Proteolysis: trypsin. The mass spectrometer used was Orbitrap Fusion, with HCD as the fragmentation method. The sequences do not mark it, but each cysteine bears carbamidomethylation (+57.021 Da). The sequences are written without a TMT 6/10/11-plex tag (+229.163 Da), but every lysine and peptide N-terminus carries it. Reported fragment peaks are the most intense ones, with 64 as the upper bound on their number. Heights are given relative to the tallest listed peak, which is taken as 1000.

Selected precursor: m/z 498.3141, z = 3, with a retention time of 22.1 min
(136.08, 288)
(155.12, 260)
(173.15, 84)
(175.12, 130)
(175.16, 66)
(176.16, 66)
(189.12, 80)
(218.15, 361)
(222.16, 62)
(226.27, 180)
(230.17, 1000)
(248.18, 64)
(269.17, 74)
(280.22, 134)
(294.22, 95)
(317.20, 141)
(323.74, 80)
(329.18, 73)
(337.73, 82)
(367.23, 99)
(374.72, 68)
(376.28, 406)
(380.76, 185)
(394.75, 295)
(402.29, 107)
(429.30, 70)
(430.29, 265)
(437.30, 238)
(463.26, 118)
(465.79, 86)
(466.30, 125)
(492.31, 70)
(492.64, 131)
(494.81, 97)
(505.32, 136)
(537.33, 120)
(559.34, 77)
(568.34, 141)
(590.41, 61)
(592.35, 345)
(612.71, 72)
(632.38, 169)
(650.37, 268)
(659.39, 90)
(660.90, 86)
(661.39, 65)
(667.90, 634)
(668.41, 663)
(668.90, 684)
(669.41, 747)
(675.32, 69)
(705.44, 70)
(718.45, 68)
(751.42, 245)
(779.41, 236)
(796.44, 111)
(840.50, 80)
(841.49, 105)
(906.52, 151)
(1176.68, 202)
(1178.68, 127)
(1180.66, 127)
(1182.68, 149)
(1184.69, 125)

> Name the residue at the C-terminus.
Lysine [K].

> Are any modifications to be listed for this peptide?
The answer is no.

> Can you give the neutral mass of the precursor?
First m/z − 1.00728, then × 3: 1491.920 Da.

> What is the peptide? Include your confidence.
KSNISEK, 99%

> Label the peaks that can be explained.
{"230.17": "cleaved tag", "294.22": "b1^2+", "337.73": "b2^2+", "376.28": "y1", "394.75": "b3^2+", "492.31": "precursor-18^3+", "492.64": "precursor-17^3+", "494.81": "b5^2+", "505.32": "y2", "559.34": "b6^2+", "592.35": "y3", "705.44": "y4", "906.52": "y6"}

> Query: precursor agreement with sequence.
Referenced to the computed m/z of 498.3149, the error is -1.6 ppm.

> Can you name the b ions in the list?
b1, b2, b3, b5 and b6.